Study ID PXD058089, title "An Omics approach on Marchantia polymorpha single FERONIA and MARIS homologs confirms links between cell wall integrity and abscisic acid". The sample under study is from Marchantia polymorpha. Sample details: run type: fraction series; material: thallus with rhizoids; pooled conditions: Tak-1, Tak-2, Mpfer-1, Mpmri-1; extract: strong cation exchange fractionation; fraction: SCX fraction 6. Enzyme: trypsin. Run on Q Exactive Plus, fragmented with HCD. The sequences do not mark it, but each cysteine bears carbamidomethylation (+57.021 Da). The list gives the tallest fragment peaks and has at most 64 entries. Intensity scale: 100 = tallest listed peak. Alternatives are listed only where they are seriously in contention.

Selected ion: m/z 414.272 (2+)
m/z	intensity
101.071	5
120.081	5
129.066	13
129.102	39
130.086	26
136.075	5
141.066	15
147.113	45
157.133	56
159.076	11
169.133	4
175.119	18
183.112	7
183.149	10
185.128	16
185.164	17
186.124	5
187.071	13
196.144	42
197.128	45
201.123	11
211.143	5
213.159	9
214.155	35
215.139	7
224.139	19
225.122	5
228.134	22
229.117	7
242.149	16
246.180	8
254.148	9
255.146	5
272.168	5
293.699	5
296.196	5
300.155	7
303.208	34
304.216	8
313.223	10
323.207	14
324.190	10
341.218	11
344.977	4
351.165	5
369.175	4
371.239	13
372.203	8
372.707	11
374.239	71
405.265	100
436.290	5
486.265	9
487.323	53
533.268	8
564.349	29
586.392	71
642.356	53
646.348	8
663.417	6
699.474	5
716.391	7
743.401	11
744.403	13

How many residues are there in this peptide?
It has 8 residues.

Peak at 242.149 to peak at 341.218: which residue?
The distance between the peaks is 99.069, which fits the residue mass of valine (V), 99.068.

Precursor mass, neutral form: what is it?
(m/z − 1.00728) × 2 = 826.529 Da.

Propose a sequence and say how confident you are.
QIVIAGVK (confidence 99%)

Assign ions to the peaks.
ion	m/z
a1	101.071
int(AG)	129.066
y1-H2O	129.102
y1-NH3	130.086
y1	147.113
int(IA-CO)	157.133
int(IA)	185.128
int(IV-CO)	185.164
int(IV)	213.159
a2	214.155
b2-H2O	224.139
b2-NH3	225.122
int(AGV)	228.134
b2	242.149
y2	246.180
y6^2	293.699
a3	313.223
b3-H2O	323.207
b3-NH3	324.190
b3	341.218
y4	374.239
precursor-H2O^2	405.265
b4-H2O	436.290
y5	487.323
b6-H2O	564.349
y6	586.392
b7-H2O	663.417
y7	699.474

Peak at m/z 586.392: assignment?
m/z 586.392: y6, the last 6 residues (VIAGVK), charge 1+.

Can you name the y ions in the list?
y1, y2, y4, y5, y6 and y7.